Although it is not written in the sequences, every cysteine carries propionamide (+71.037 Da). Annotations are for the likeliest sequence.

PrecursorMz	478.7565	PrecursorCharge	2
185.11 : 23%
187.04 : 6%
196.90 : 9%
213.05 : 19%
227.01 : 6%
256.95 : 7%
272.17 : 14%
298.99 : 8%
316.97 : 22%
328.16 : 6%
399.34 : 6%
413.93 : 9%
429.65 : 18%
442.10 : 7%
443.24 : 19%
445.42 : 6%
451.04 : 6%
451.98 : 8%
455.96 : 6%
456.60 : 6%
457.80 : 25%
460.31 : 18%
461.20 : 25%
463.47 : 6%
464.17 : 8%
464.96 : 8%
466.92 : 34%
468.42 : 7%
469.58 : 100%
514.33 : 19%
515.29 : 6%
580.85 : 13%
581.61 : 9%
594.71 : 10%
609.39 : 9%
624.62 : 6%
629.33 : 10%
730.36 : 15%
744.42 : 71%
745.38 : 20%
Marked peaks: 514.33 -> y4, 629.33 -> y5 +D, 744.42 -> y6 +D, 213.05 -> b2 +VL, 328.16 -> b3 +D, 443.24 -> b4 +D, 399.34 -> y3-H2O, 185.11 -> a2, 469.58 -> p-H2O(2+), 515.29 -> y4 13C, 745.38 -> y6 13C
Top candidate: VLDDPELR
Estimated probability: 0.98
Formula: C41H69N11O15
Calculated monoisotopic mass: 955.4975 Da
Precursor mass error: +1.0 ppm
Matched intensity: 48%
Cleavages seen: 3 of 7
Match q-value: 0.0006
From protein: Glutaredoxin-related protein 5, mitochondrial (GLRX5, Q86SX6)
Species: Homo sapiens

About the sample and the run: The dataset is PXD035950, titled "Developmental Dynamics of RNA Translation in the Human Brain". Taxonomy: Homo sapiens. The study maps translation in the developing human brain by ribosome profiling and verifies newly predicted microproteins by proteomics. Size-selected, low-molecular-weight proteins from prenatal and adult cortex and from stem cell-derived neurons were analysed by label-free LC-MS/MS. Experimental condition: material: neurons. Protease for the digest: trypsin. Acquisition details: instrument LTQ Orbitrap Velos, fragmentation CID. The fragment scans are low resolution (about ±0.5 m/z).